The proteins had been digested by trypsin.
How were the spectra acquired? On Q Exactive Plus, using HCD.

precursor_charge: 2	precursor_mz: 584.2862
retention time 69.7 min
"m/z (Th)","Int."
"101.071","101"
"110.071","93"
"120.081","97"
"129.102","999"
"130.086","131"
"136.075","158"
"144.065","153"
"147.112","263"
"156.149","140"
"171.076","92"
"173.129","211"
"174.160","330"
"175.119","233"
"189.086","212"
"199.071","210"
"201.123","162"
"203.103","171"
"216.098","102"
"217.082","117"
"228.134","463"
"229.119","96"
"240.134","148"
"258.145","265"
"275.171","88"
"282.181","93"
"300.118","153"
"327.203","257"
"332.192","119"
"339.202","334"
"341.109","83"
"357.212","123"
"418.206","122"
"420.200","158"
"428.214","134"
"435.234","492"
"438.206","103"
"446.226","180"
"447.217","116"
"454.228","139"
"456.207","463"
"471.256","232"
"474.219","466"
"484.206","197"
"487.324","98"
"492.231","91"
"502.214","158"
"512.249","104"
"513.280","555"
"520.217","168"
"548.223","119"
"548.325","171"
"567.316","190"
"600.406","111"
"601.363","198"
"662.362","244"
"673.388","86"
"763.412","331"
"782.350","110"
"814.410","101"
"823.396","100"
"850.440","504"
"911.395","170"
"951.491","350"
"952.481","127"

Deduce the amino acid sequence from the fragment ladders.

Precursor m/z 584.2862 at 2+ works out to 1166.558 Da neutral mass.

Reading the y ions from the C-terminus, with water plus a proton (19.018) as the start:
y1 175.119: +156.101 = R
y3 435.234: +260.115 = perhaps L/I + M(+15.99), or P + Y (order unknown)
y4 548.325: +113.091 = L/I
y5 662.362: +114.037 = N
y6 763.412: +101.050 = T
y7 850.440: +87.028 = S
y8 951.491: +101.051 = T
The whole peptide (MH+) lies 216.07 above the last y ion, matching perhaps C + L/I, or D + T, or E + S (order unknown)

The steps fix [216.07]TSTNL[260.115]R, where a mass stands for residues that they leave open. Mass does not tell L from I, so L stands for either.

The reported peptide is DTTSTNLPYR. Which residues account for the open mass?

216.07 Da is DT, whose residues add up to 216.075.
260.115 Da is PY, whose residues add up to 260.116.
Calculated mass 1166.557 Da; observed 1166.558 Da.

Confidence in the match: 0.99
Fragment ions: y1 175.119, y3 435.234, y4 548.325, y5 662.362, y6 763.412, y7 850.440, y8 951.491, b2 217.082, y3-NH3 418.206, b2-H2O 199.071, b3-H2O 300.118, a2 189.086, imm(Y) 136.075